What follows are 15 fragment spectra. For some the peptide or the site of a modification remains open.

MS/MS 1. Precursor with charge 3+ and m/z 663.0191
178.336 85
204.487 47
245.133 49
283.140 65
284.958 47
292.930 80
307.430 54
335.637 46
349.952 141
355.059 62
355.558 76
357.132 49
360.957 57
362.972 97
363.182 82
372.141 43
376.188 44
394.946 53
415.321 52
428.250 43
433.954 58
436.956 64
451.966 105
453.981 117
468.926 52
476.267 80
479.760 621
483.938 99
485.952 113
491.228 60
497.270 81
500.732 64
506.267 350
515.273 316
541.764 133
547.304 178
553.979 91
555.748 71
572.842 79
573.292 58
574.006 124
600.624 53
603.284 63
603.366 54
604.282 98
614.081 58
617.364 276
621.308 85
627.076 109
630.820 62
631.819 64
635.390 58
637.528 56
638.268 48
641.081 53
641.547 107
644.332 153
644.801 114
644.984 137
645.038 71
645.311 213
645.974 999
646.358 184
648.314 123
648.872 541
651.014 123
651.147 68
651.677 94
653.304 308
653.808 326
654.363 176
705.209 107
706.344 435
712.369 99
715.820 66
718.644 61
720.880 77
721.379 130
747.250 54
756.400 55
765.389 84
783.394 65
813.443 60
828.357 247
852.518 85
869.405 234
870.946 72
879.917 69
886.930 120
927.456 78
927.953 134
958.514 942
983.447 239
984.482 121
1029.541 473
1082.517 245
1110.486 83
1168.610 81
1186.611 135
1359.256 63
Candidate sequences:
#1 FVEKPAQGTAPSNLAIMGR - very likely, 90%
Mods: none
Calculated mass: 1986.0357 Da
Protein match: UTP--glucose-1-phosphate uridylyltransferase (gtaB, Q99RD4)
Taxon: Staphylococcus aureus
Residues whose order the peaks leave open: F1-E3, K4-A10, P11-L14, M17-R19
Fragment ions: 363.182 y3+, 476.267 y4+, 547.304 y5+, 376.188 b3+, 1029.541 b10+, 515.273 b10++, 720.880 b14++, 756.400 b15++, 654.363 b6-H2O+, 506.267 b10-H2O++, 712.369 b14-NH3++, 721.379 b14++ isotope

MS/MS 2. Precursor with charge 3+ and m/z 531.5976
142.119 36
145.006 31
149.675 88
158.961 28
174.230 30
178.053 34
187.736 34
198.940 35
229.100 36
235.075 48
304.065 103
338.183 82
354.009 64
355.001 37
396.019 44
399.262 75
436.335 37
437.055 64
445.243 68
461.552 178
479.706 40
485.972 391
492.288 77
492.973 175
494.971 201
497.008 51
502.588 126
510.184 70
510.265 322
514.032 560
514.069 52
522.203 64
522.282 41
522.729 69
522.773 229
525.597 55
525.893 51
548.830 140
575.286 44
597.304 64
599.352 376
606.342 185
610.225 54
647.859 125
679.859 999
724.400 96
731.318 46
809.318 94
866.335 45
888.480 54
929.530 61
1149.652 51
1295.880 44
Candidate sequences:
#1 SM(ox)M(ox)DLAQGKPVLDR - near certain, 99%
Mods: oxidation on M2 and oxidation on M3
Calculated mass: 1591.7698 Da
Protein match: 1-pyrroline-5-carboxylate dehydrogenase (rocA, P63939)
Taxon: Staphylococcus aureus
Residues whose order the peaks leave open: A6-Q7, P10-R14
Fragment ions: 599.352 y5+, 492.288 y9++, 548.830 y10++, 606.342 y11++, 679.859 y12++, 502.588 y13+++, 235.075 b2+, 610.225 b5+, 809.318 b7+, 866.335 b8+, 647.859 y12-CH4SO++, 510.265 precursor-CH4SO+++, 525.597 precursor-H2O+++

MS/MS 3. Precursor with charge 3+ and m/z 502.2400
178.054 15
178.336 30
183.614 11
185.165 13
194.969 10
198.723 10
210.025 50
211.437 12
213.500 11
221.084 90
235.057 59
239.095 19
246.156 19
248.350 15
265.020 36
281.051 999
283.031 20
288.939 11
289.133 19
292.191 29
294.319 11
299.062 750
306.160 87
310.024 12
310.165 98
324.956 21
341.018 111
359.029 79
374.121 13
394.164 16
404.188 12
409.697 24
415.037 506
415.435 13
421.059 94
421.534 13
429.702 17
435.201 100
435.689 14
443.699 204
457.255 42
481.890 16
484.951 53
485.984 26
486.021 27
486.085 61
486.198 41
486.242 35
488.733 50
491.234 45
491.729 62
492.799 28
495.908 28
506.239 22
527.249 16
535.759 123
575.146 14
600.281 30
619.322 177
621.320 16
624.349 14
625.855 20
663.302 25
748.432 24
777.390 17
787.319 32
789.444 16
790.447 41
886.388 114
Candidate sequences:
#1 NKENADDVIAEMR - very likely, 90%
Mods: none
Calculated mass: 1503.6988 Da
Protein match: Serine--tRNA ligase (serS, P61083)
Taxon: Staphylococcus aureus
Residues whose order the peaks leave open: N1-D7, M12-R13
Fragment ions: 306.160 y2+, 435.201 y3+, 506.239 y4+, 619.322 y5+, 310.165 y5++, 787.319 b7+, 394.164 b7++, 886.388 b8+, 443.699 b8++, 535.759 b10++, 600.281 b11++, 289.133 y2-NH3+, 491.234 b9-H2O++, 491.729 b9-NH3++, 527.249 b10-NH3++

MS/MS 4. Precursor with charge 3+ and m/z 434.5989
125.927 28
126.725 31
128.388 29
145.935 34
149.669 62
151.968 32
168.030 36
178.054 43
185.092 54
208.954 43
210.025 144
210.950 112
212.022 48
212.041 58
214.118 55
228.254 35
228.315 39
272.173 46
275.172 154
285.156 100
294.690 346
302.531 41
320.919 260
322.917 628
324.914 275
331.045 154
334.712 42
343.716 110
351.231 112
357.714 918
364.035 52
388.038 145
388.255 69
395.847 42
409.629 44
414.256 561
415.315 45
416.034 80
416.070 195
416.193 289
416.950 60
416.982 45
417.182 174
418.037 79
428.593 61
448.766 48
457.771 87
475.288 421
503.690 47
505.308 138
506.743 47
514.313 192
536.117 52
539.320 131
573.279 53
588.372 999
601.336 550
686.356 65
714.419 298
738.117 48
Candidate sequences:
#1 KLPDFILSLGAK - very likely, 90%
Mods: none
Calculated mass: 1300.7755 Da
Residues whose order the peaks leave open: K1-F5, G10-K12
Fragment ions: 275.172 y3+, 388.255 y4+, 475.288 y5+, 588.372 y6+, 294.690 y6++, 351.231 y7++, 601.336 b5+, 714.419 b6+, 357.714 b6++, 414.256 b7++, 457.771 b8++, 514.313 b9++, 448.766 b8-H2O++, 505.308 b9-H2O++, 428.593 precursor-H2O+++

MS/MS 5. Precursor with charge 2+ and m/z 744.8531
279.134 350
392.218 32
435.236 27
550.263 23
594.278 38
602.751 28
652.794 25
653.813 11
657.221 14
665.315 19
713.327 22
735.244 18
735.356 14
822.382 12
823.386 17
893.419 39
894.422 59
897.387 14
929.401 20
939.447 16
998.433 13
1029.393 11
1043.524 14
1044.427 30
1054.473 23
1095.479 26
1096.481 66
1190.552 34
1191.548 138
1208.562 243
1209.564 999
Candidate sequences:
#1 ALIFDSEYDPYR - very likely, 90%
Mods: none
Calculated mass: 1487.6933 Da
Protein match: Elongation factor 4 (lepA, P65271)
Taxon: Staphylococcus aureus
Residues whose order the peaks leave open: A1-L2, I3-F4, S6-E7, P10-R12
Fragment ions: 435.236 y3+, 550.263 y4+, 713.327 y5+, 929.401 y7+, 1044.427 y8+, 652.794 y10++, 939.447 b8+, 1054.473 b9+

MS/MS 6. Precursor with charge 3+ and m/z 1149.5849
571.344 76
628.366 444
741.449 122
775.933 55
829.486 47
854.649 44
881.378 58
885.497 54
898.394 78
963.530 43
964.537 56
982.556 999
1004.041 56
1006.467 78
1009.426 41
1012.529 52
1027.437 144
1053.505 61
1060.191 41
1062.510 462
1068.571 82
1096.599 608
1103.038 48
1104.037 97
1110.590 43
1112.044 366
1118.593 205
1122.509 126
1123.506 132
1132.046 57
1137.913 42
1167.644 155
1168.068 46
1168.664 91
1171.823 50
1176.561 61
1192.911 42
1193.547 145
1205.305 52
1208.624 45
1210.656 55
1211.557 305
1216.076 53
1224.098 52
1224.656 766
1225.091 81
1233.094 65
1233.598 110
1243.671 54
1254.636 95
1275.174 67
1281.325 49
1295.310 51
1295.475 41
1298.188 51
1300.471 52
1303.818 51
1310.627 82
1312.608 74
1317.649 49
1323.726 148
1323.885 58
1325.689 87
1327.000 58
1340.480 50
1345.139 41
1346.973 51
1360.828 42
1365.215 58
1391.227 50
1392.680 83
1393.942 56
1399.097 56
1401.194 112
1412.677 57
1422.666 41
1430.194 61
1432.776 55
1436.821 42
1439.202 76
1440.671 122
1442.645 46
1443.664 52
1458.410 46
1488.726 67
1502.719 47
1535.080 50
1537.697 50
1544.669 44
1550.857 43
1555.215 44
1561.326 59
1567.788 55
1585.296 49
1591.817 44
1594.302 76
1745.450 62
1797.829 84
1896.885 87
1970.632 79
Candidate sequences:
#1 SYFGTDNIELATQDEIVNLVGANPGSLGPVIDK - near certain, 99%
Mods: none
Calculated mass: 3445.7253 Da
Protein match: Proline--tRNA ligase (proS, Q99UK9)
Taxon: Staphylococcus aureus
Residues whose order the peaks leave open: S1-I8, L10-A11, D14-I16, G25-S26, P29-K33
Fragment ions: 571.344 y5+, 628.366 y6+, 741.449 y7+, 885.497 y9+, 982.556 y10+, 1096.599 y11+, 1167.644 y12+, 1224.656 y13+, 1323.726 y14+, 1436.821 y15+, 1550.857 y16+, 775.933 y16++, 1004.041 y20++, 1118.593 y22++, 1210.656 y24++, 1275.174 y25++, 898.394 b8+, 1027.437 b9+, 1211.557 b11+, 1312.608 b12+, 1440.671 b13+, 1797.829 b16+, 1896.885 b17+, 964.537 y10-H2O+, 1009.426 b9-H2O+, 1122.509 b10-H2O+, 1193.547 b11-H2O+, 1412.677 a13+, 1123.506 b10-H2O+ isotope

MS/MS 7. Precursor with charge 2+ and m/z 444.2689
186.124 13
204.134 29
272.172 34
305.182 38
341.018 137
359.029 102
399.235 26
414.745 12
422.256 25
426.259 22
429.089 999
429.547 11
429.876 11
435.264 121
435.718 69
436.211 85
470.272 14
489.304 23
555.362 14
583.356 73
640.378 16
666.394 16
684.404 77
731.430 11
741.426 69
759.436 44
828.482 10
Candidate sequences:
#1 RIEALTGK - near certain, 99%
Mods: none
Calculated mass: 886.5236 Da
Protein match: Alanine--tRNA ligase (alaS, P67010)
Taxon: Staphylococcus aureus
Residues whose order the peaks leave open: I2-E3
Fragment ions: 204.134 y2+, 305.182 y3+, 489.304 y5+, 731.430 y7+, 399.235 b3+, 470.272 b4+, 583.356 b5+, 684.404 b6+, 741.426 b7+, 186.124 y2-H2O+, 666.394 b6-H2O+, 555.362 a5+, 435.264 precursor-H2O++

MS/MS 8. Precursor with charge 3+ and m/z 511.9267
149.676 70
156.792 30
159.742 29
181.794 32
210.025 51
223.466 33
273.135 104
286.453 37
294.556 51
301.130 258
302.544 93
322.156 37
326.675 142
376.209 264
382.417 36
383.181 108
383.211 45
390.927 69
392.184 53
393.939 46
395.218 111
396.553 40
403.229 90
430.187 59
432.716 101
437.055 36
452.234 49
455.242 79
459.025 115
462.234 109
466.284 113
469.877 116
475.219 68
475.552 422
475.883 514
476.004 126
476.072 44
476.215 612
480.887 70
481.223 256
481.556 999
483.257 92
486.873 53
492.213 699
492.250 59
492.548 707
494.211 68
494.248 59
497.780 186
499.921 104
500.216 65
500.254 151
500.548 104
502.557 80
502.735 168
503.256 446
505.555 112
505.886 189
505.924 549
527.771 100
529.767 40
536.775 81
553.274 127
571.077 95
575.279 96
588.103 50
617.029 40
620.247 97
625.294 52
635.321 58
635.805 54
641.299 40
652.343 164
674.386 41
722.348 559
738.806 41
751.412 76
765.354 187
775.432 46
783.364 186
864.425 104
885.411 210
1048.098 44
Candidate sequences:
#1 HSVTQVVGTYSEAR - very likely, 90%
Mods: none
Calculated mass: 1532.7583 Da
Residues whose order the peaks leave open: H1-Q5, G8-T9, S11-R14
Fragment ions: 462.234 y4+, 625.294 y5+, 783.364 y7+, 392.184 y7++, 553.274 b5+, 652.343 b6+, 326.675 b6++, 751.412 b7+, 376.209 b7++, 455.242 b9++, 536.775 b10++, 765.354 y7-H2O+, 383.181 y7-H2O++, 864.425 y8-H2O+, 432.716 y8-H2O++, 635.321 b6-NH3+, 527.771 b10-H2O++, 635.805 b12-H2O++, 505.924 precursor-H2O+++

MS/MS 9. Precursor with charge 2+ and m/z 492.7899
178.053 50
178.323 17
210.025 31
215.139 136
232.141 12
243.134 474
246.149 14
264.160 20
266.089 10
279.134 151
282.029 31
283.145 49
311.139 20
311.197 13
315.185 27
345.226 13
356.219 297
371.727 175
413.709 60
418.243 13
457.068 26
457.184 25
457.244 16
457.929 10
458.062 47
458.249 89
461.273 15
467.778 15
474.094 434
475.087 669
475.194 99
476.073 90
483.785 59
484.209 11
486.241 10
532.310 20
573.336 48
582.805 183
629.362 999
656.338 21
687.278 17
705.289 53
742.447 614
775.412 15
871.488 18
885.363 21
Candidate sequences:
#1 LELPASNIK - near certain, 99%
Mods: none
Calculated mass: 983.5651 Da
Protein match: Small ribosomal subunit protein uS8 (rpsH, P66629)
Taxon: Staphylococcus aureus
Residues whose order the peaks leave open: S6-K9
Fragment ions: 461.273 y4+, 532.310 y5+, 629.362 y6+, 315.185 y6++, 742.447 y7+, 371.727 y7++, 871.488 y8+, 243.134 b2+, 356.219 b3+, 215.139 a2+, 483.785 precursor-H2O++

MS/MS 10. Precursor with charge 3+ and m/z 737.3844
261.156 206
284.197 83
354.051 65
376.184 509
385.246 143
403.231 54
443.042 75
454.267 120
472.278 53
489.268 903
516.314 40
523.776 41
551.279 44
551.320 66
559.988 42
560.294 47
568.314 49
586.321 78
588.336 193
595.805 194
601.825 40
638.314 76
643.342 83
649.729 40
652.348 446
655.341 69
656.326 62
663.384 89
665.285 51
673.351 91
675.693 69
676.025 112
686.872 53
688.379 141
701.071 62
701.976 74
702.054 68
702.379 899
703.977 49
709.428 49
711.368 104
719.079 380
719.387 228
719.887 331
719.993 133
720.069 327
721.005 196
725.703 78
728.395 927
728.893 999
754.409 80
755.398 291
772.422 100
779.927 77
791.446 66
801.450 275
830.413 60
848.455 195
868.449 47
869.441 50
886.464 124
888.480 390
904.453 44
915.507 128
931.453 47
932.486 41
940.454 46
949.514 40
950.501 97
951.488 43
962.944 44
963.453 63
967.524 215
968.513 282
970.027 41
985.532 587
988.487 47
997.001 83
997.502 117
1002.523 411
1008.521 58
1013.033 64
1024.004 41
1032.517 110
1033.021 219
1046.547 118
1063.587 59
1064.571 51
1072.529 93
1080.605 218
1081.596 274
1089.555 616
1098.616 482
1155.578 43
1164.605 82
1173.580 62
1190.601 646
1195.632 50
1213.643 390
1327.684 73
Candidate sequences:
#1 ANSELHSVGLGVMNLHGYLAK - very likely, 90%
Mods: none
Calculated mass: 2209.1314 Da
Residues whose order the peaks leave open: A1-N2, S3-L5, S7-V8, G9-L10, G11-V12, N14-L15, G17-Y18
Fragment ions: 551.320 y5+, 688.379 y6+, 915.507 y8+, 1046.547 y9+, 523.776 y9++, 601.825 y11++, 686.872 y13++, 779.927 y15++, 848.455 y16++, 1013.033 y19++, 675.693 y19+++, 1008.521 b10+, 1164.605 b12+, 830.413 b16++, 940.454 b18++, 997.001 b19++, 1032.517 b20++, 931.453 b18-H2O++, 988.487 b19-NH3++, 1024.004 b20-NH3++, 676.025 y19+++ isotope, 997.502 b19++ isotope, 1033.021 b20++ isotope

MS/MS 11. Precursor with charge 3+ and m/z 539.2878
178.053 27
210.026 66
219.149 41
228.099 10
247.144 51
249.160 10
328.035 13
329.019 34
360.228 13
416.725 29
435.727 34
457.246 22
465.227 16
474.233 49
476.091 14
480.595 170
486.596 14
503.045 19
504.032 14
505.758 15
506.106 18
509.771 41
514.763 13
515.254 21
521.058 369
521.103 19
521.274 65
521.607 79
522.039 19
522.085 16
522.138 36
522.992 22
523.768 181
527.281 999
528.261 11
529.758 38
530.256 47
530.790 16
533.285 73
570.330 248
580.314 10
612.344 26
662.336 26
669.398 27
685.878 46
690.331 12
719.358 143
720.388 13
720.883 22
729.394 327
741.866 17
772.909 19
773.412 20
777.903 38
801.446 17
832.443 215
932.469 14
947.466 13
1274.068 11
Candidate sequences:
#1 ASSFKPTNNVIYFK - near certain, 99%
Mods: none
Calculated mass: 1614.8406 Da
Protein match: Putative phosphoesterase SAV1015 (SAV1015, Q99V77)
Taxon: Staphylococcus aureus
Residues whose order the peaks leave open: P6-N9, Y12-K14
Fragment ions: 457.246 y3+, 570.330 y4+, 669.398 y5+, 612.344 y10++, 685.878 y11++, 729.394 y12++, 486.596 y12+++, 772.909 y13++, 521.274 b5+, 947.466 b9+, 474.233 b9++, 523.768 b10++, 580.314 b11++, 720.388 y12-H2O++, 720.883 y12-NH3++, 228.099 b3-H2O+, 465.227 b9-H2O++, 514.763 b10-H2O++, 515.254 b10-NH3++, 533.285 precursor-H2O+++, 773.412 y13++ isotope

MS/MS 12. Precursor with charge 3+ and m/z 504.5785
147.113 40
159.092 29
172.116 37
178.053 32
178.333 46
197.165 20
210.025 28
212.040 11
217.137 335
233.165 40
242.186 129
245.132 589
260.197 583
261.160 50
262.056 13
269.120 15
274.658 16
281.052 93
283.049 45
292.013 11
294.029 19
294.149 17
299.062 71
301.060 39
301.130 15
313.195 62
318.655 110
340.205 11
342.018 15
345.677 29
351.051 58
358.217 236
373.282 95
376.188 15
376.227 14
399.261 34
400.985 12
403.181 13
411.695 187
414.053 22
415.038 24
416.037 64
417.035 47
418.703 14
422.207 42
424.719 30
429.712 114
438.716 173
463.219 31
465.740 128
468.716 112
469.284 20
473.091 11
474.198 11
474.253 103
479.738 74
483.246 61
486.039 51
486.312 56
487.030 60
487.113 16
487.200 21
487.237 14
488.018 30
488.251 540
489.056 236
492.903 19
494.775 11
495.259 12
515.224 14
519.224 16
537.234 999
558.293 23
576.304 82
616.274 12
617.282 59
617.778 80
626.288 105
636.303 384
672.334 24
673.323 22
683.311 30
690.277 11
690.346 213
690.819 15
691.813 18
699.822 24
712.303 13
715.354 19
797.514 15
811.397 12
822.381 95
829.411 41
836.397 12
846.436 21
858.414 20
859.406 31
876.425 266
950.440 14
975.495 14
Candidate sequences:
#1 IFDSLNWVDQM(ox)K - near certain, 99%
Mods: oxidation on M11
Calculated mass: 1510.7126 Da
Protein match: Pyruvate carboxylase (pycA, A0A0H3JRU9)
Taxon: Staphylococcus aureus
Residues whose order the peaks leave open: none
Fragment ions: 147.113 y1+, 294.149 y2+, 422.207 y3+, 537.234 y4+, 269.120 y4++, 636.303 y5+, 318.655 y5++, 822.381 y6+, 411.695 y6++, 468.716 y7++, 626.288 y10++, 699.822 y11++, 261.160 b2+, 376.188 b3+, 463.219 b4+, 576.304 b5+, 690.346 b6+, 876.425 b7+, 975.495 b8+, 519.224 y4-H2O+, 403.181 y6-NH3++, 617.282 y10-H2O++, 617.778 y10-NH3++, 690.819 y11-H2O++, 558.293 b5-H2O+, 672.334 b6-H2O+, 673.323 b6-NH3+, 858.414 b7-H2O+, 859.406 b7-NH3+, 233.165 a2+, 483.246 precursor-CH4SO+++, 515.224 internal NWVD, 159.092 immonium W

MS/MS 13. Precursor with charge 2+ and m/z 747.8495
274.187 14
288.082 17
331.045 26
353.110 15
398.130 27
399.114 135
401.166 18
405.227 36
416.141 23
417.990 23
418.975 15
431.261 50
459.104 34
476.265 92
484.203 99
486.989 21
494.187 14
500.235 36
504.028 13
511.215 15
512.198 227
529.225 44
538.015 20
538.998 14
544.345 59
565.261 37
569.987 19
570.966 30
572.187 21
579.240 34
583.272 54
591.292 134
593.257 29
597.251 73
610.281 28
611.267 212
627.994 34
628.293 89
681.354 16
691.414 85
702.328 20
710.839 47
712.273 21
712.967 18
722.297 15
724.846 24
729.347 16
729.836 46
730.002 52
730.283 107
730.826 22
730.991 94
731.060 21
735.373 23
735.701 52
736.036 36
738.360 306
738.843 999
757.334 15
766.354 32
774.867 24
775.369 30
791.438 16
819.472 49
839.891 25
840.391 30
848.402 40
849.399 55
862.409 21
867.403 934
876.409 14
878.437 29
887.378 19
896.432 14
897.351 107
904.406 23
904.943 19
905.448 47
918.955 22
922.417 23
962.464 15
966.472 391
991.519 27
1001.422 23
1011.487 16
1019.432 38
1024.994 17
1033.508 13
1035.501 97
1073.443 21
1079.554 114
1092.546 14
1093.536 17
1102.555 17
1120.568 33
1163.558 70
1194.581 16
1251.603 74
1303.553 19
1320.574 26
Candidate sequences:
#1 QDGDLVEFDAMVR - near certain, 99%
Mods: none
Calculated mass: 1493.6820 Da
Protein match: Aconitate hydratase A (acnA, P63433)
Taxon: Staphylococcus aureus
Residues whose order the peaks leave open: Q1-D2
Fragment ions: 274.187 y2+, 405.227 y3+, 476.265 y4+, 591.292 y5+, 738.360 y6+, 867.403 y7+, 966.472 y8+, 1079.554 y9+, 1194.581 y10+, 1251.603 y11+, 416.141 b4+, 529.225 b5+, 628.293 b6+, 757.334 b7+, 904.406 b8+, 1019.432 b9+, 1320.574 b12+, 849.399 y7-H2O+, 398.130 b4-H2O+, 399.114 b4-NH3+, 511.215 b5-H2O+, 512.198 b5-NH3+, 610.281 b6-H2O+, 611.267 b6-NH3+, 887.378 b8-NH3+, 1001.422 b9-H2O+, 1073.443 b10-NH3+, 1303.553 b12-NH3+, 876.409 a8+, 738.843 precursor-H2O++, 288.082 internal DGD, 401.166 internal DGDL

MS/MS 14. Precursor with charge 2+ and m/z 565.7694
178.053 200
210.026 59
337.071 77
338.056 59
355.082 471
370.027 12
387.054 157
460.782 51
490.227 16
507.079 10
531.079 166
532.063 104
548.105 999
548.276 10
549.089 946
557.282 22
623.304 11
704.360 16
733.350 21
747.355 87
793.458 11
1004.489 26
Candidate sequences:
#1 (pyro)-QVSETLGEER - toss-up, 60%
#2 none of these - toss-up, 40%
Fragment ions: 490.227 y4+, 704.360 y6+, 623.304 b6-H2O+

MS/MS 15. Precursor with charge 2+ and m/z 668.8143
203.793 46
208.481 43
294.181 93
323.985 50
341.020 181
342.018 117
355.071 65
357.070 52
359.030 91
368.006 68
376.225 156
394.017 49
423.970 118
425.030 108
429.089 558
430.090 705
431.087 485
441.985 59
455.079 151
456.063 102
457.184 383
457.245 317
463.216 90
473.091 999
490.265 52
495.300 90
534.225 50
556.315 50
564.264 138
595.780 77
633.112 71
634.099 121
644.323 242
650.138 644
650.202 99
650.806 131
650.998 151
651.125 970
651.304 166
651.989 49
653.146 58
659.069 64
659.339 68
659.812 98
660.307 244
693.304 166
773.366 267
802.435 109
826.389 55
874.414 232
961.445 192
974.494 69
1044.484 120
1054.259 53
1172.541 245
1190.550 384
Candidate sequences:
#1 MYHVIETSTQQ - near certain, 99%
Mods: none
Calculated mass: 1335.6129 Da
Residues whose order the peaks leave open: M1-I5, T9-Q10
Fragment ions: 463.216 y4+, 564.264 y5+, 693.304 y6+, 644.323 b5+, 773.366 b6+, 874.414 b7+, 961.445 b8+, 1190.550 b10+, 595.780 b10++, 1044.484 b9-H2O+, 1172.541 b10-H2O+, 659.812 precursor-H2O++, 660.307 precursor-NH3++

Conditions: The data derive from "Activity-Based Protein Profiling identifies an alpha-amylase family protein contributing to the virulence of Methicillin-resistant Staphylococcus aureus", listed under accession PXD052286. The material is from Staphylococcus aureus. Protease for the digest: trypsin. Spectra were acquired by CID fragmentation; the instrument was LTQ Orbitrap.